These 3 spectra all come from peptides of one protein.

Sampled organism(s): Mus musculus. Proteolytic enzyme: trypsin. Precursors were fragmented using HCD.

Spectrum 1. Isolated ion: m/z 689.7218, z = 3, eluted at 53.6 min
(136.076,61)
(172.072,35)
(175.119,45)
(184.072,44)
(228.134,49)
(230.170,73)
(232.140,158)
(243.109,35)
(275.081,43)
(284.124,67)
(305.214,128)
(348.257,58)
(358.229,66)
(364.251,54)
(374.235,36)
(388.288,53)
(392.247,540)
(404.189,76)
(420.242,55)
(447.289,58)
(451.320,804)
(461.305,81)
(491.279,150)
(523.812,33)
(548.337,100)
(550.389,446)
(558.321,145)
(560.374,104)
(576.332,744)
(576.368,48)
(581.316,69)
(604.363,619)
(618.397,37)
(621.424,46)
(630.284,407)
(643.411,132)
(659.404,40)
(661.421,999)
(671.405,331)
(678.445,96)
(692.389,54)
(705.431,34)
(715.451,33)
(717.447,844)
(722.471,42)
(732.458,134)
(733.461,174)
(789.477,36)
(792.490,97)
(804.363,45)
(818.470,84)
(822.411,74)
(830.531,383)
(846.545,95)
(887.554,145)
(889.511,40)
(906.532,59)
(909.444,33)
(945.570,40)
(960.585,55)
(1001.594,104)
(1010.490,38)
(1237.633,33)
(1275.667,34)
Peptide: [TMTpro]-DALIIGNC[Carbamidomethyl]NNQVK[TMTpro] - almost certain, 99%
Interpreted peaks: internal GN at 172.07, internal QV at 228.13, internal NQ at 243.11, internal NC[Carbamidomethyl] at 275.08, cleaved tag at 305.21, a1 at 392.25, b1 at 420.24, y1 at 451.32, b2 at 491.28, y2 at 550.39, a3 at 576.37, b3 at 604.36, y3-NH3 at 661.42, y3 at 678.45, b4 at 717.45, y4 at 792.49, b5 at 830.53, b6 at 887.55, y5-NH3 at 889.51, y5 at 906.53, b7 at 1001.59, y8 at 1237.63, b9 at 1275.67

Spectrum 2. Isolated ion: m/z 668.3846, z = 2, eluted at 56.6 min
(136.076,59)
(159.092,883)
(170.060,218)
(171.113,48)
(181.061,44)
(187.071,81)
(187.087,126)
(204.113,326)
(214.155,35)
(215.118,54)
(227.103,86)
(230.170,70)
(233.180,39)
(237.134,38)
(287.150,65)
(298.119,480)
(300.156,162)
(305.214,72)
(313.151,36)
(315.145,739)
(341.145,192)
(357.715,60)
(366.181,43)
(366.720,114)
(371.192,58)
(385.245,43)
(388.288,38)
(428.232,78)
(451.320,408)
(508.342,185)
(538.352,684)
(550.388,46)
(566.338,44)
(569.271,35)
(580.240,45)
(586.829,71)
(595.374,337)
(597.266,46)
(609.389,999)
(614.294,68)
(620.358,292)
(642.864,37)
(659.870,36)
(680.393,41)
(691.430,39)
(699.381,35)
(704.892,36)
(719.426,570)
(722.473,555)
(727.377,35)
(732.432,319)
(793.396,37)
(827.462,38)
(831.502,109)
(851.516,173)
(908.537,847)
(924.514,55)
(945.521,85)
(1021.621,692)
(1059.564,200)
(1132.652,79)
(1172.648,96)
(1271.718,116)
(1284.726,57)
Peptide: WQIGEIASK[TMTpro] - almost certain, 99%
Interpreted peaks: imm. W at 159.09, internal IG at 171.11, internal GE at 187.07, a2 at 287.15, b2-NH3 at 298.12, internal IGE at 300.16, cleaved tag at 305.21, b2 at 315.15, internal GEIA at 371.19, b3 at 428.23, y1 at 451.32, y2 at 538.35, y8-H2O 2+ at 566.34, b5-NH3 at 597.27, y3 at 609.39, b5 at 614.29, prec-NH3 2+ at 659.87, a6 at 699.38, y4 at 722.47, b6 at 727.38, y5 at 851.52, y6 at 908.54, y7 at 1021.62, y8-NH3 at 1132.65

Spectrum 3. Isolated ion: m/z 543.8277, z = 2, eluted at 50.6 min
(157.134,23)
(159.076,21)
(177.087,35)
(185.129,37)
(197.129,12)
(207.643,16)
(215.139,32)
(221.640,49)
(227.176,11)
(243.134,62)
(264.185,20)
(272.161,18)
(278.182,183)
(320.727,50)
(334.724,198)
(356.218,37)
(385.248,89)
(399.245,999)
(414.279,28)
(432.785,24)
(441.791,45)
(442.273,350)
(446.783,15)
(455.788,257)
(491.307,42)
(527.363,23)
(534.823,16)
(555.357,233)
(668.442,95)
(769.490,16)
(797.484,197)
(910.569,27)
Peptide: [TMTpro]-HILELAS - almost certain, 99%
Interpreted peaks: internal LA-CO at 157.13, y2-H2O at 159.08, y2 at 177.09, internal LA at 185.13, internal LE-CO at 215.14, internal IL at 227.18, internal LE at 243.13, y3-H2O at 272.16, internal ILE at 356.22, b4 2+ at 399.25, a1 at 414.28, b1 at 442.27, b5-H2O 2+ at 446.78, b5 2+ at 455.79, b6 2+ at 491.31, a2 at 527.36, prec-H2O 2+ at 534.82, b2 at 555.36, b3 at 668.44, a4 at 769.49, b4 at 797.48, b5 at 910.57

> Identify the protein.
Protein SCAI (Scai, Q8C8N2).

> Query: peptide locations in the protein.
WQIGEIASK (121-129), DALIIGNCNNQVK (277-289), HILELAS (584-590).

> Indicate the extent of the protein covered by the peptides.
Sequence coverage: 29/606 residues, 5%.